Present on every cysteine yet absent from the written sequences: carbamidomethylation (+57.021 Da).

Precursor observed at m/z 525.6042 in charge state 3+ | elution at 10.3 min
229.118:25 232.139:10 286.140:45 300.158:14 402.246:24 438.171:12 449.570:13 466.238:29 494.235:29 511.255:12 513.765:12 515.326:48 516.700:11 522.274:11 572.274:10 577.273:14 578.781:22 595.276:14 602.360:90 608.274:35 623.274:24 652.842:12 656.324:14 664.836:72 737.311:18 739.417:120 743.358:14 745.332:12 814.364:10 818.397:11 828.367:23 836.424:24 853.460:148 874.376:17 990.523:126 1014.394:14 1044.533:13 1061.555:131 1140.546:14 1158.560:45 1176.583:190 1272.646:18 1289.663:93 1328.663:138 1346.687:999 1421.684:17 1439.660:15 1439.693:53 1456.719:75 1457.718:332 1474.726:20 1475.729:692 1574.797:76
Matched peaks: 402.246 (y3 +QVR); 515.326 (y4 +I); 602.360 (y5 +S); 739.417 (y6 +H); 853.460 (y7 +N); 990.523 (y8 +H); 1061.555 (y9 +A); 1176.583 (y10 +D); 1289.663 (y11 +L); 1346.687 (y12 +G); 449.570 (y12^3); 1475.729 (y13 +E); 229.118 (b2 +VE); 286.140 (b3 +G); 1044.533 (y9-NH3); 522.274 (y9-H2O^2); 1158.560 (y10-H2O); 1272.646 (y11-NH3); 1328.663 (y12-H2O); 664.836 (y12-H2O^2); 1457.718 (y13-H2O); 1574.797 (prec); 438.171 (internal-DAHN); 466.238 (internal-HSIQ)
Best candidate: VEGLDAHNHSIQVR [60%] / VEGLDAHNHSLQVR [35%]

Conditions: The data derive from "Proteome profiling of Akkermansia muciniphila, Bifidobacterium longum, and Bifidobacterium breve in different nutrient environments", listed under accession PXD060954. Sample: Akkermansia muciniphila ATCC BAA-835. Experimental condition: strain: ATCC BAA-835; treatment: monoculture; medium: BHI base medium; material: cell pellet; time: 24 h. Proteolytic enzyme: trypsin. For these measurements the instrument was timsTOF Pro.